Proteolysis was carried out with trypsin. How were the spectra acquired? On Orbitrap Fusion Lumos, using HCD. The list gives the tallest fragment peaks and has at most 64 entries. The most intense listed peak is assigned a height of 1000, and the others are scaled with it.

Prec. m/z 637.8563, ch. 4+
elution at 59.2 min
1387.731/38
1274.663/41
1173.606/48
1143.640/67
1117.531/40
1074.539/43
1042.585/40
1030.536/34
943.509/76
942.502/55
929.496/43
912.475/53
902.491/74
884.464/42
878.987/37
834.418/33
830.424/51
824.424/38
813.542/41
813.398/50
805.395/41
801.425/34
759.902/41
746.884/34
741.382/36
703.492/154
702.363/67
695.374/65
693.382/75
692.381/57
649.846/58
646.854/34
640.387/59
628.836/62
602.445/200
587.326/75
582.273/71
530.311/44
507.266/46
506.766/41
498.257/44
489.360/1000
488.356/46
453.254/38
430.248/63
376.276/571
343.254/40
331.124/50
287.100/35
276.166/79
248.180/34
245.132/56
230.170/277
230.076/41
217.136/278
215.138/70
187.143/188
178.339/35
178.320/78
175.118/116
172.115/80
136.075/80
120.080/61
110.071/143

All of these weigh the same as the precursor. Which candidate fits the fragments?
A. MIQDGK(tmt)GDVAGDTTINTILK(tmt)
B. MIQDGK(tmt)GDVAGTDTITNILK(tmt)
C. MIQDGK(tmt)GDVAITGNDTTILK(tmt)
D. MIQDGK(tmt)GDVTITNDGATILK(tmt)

Candidate D, MIQDGK(tmt)GDVTITNDGATILK(tmt). The b and y ion matches total 9 for A, 8 for B, 9 for C and 11 for D.

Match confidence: 0.99
Assignments: y2 = 489.360, y1 = 376.276, a2 = 217.136, intact tag = 230.170, y3 = 602.445, int. TI-CO = 187.143, y4 = 703.492, b6 = 902.491, int. TI = 215.138, y9-H2O = 1143.640, b10-H2O 2+ = 628.836, b2 = 245.132, b7-NH3 = 942.502, int. TND = 331.124, b9 = 1173.606, int. DGK(tmt) = 530.311, b8 = 1074.539, y6-H2O = 813.542, b10 = 1274.663, int. ND = 230.076, b11 = 1387.731, int. NDG = 287.100, b18 2+ = 1030.536